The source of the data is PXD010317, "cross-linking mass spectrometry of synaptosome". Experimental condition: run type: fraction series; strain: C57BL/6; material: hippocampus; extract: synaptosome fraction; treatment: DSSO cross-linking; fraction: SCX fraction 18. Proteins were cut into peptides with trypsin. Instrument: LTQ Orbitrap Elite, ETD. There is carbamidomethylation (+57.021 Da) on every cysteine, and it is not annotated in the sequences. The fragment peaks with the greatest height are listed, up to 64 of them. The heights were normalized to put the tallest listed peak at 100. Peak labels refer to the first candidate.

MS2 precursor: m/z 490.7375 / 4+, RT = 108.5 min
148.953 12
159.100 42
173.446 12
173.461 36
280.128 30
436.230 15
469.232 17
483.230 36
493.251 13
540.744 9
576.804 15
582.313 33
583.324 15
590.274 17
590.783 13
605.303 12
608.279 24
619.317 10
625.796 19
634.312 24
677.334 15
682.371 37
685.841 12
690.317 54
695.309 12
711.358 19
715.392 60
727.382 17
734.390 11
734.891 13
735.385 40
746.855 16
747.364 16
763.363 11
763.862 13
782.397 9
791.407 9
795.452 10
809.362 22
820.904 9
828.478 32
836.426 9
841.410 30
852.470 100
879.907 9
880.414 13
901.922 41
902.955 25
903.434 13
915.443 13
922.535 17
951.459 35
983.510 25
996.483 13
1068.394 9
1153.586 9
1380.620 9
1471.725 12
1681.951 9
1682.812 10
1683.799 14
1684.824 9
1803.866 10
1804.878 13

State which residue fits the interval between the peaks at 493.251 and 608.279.
The peaks are 115.028 apart, matching aspartate (D) with residue mass 115.027.

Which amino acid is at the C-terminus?
Arginine (R)

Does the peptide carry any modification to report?
None to report.

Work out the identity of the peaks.
159.100: z1 | 280.128: c2 | 436.230: c3 | 469.232: z3 | 483.230: c9²⁺ | 493.251: c4 | 540.744: c10²⁺ | 576.804: z9²⁺ | 582.313: z4 | 583.324: z4+H | 590.274: c11²⁺ | 605.303: z10²⁺ | 608.279: c5 | 625.796: c12²⁺ | 677.334: z12²⁺ | 690.317: c13²⁺ | 695.309: c6 | 711.358: z5 | 746.855: c14²⁺ | 763.363: z14²⁺ | 763.862: z14²⁺ iso1 | 782.397: z6 | 809.362: c8 | 841.410: z15²⁺ | 901.922: c16²⁺ | 996.483: z8 | 1682.812: z15+H

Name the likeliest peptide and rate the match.
DFRGDSGGRDVAELFYR (almost certain, 99%)

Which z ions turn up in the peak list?
z1, z3, z4, z5, z6, z8, z9, z10, z12, z14 and z15.